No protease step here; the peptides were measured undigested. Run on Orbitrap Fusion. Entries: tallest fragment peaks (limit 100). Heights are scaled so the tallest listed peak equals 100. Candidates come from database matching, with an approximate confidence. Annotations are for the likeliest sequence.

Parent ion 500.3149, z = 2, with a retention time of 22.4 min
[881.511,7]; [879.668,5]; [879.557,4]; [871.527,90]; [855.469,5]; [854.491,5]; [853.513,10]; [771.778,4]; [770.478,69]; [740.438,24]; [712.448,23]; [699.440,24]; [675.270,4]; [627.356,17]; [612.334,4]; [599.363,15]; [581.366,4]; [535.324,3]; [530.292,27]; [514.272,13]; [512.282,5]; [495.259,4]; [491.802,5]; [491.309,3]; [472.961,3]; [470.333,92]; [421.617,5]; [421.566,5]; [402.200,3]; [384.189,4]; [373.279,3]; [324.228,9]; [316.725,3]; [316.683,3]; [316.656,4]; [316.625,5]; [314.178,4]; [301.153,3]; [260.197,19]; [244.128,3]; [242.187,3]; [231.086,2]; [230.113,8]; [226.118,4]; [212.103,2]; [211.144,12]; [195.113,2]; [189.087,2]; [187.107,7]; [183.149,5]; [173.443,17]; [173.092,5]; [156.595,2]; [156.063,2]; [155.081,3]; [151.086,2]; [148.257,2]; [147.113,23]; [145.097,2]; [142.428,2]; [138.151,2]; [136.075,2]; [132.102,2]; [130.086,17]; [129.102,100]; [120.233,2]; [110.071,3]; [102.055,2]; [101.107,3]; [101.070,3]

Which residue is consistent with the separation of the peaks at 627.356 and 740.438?
The spacing of 113.082 matches leucine or isoleucine (L/I), whose residue mass is 113.084.

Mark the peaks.
147.113 [y1]; 260.197 [y2]; 373.279 [y3]; 470.333 [y4]; 699.440 [y6]; 770.478 [y7]; 871.527 [y8]; 530.292 [b5]; 627.356 [b6]; 314.178 [b6^2+]; 740.438 [b7]; 853.513 [b8]; 129.102 [y1-H2O]; 130.086 [y1-NH3]; 242.187 [y2-H2O]; 581.366 [y5-NH3]; 854.491 [y8-NH3]; 512.282 [b5-H2O]; 101.107 [a1]; 491.309 [precursor-H2O^2+]; 491.802 [precursor-NH3^2+]; 145.097 [int(TA-CO)]; 155.081 [int(TA-H2O)]; 173.092 [int(TA)]; 183.149 [int(PL-CO)]; 211.144 [int(PL)]; 212.103 [int(TQ-H2O)]; 226.118 [int(QP)]; 230.113 [int(TQ)]; 301.153 [int(ATQ)]; 324.228 [int(PLL)]; 402.200 [int(TATQ)]; 101.070 [Imm-Q]

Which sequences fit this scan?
{"KTATQPLLK": "confident, 99%"}

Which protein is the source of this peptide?
Solute carrier family 12 member 2 (SLC12A2, P55011), residues 983 to 991.

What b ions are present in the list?
b5, b6, b7 and b8.